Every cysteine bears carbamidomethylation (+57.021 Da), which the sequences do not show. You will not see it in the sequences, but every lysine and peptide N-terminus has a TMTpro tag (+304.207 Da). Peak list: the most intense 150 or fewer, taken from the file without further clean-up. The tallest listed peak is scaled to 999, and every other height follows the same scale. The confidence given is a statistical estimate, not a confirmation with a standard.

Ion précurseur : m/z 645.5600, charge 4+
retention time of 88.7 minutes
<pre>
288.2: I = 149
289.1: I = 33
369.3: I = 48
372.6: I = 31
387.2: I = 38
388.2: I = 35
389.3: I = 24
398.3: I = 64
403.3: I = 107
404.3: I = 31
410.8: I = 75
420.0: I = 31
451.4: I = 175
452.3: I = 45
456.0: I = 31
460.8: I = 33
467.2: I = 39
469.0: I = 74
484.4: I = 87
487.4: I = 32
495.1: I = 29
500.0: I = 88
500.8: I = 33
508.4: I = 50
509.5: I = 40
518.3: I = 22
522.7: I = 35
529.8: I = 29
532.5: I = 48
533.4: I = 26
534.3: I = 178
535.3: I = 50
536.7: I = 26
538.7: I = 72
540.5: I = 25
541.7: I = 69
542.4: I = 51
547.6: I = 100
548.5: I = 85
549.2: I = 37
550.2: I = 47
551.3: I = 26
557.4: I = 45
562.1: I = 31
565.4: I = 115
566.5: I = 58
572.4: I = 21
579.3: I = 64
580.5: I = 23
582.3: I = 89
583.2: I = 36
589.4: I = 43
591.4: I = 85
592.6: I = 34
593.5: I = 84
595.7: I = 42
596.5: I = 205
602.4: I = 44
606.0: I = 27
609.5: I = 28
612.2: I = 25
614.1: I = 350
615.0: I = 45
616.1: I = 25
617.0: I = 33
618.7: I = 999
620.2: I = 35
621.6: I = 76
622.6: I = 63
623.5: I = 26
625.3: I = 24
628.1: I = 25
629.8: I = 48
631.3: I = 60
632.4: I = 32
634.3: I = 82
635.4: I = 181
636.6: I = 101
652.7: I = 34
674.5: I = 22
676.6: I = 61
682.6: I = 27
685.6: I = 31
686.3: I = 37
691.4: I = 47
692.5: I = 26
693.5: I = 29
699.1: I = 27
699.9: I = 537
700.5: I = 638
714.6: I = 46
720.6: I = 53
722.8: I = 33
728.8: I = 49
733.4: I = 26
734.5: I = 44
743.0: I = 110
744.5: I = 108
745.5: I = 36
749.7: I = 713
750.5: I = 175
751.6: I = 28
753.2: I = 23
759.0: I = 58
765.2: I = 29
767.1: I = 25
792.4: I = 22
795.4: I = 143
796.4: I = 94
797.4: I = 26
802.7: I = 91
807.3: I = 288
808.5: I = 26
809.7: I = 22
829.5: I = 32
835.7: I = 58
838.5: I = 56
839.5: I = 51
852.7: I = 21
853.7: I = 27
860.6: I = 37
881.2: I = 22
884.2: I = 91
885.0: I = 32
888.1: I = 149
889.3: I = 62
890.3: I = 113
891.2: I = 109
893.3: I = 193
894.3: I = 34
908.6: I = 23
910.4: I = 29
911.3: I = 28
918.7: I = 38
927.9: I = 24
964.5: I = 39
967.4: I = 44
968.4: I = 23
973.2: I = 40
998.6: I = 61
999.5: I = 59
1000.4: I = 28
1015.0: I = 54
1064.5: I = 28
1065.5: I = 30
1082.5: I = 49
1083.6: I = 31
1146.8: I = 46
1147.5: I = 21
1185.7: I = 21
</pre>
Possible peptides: {"CSVIRDSLYVDGDCTMDIR": "high, 99%"}
PTMs: only the fixed ones
Calculated mass: 2578.2150 Da
Precursor error: -1.6 ppm
Intensity explained: 37%
Cleavages seen: 9 of 18
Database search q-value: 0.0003
From protein: Profilin-2 (PFN2, P35080)
Position in protein: 71-89
Measured neutral mass: 2578.211 Da
Peak assignments: 288.2 [y2], 403.3 [y3], 404.3 [y3 isotope], 484.4 [y8++], 534.3 [y4], 535.3 [y4 isotope], 582.3 [y10-H2O++], 591.4 [y10++], 618.7 [b8++], 635.4 [y5], 636.6 [y5 isotope], 699.9 [b9++], 749.7 [b10++], 795.4 [y6], 796.4 [y6 isotope], 807.3 [b11++], 884.2 [b13-H2O++], 893.3 [b13++ or y7-NH3], 1082.5 [y9], 1083.6 [y9 isotope]

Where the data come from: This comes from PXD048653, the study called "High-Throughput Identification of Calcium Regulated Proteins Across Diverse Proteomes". Sampled organism(s): Homo sapiens. Sample details: strain: HEK293T; material: cell lysate, soluble fraction after heating; treatment: thermal gradient 42-62 °C (PISA); fraction: 2. Proteolysis: trypsin. Spectra from Orbitrap Eclipse, fragmentation method CID. MS2 resolution: low (0.5 m/z tolerance).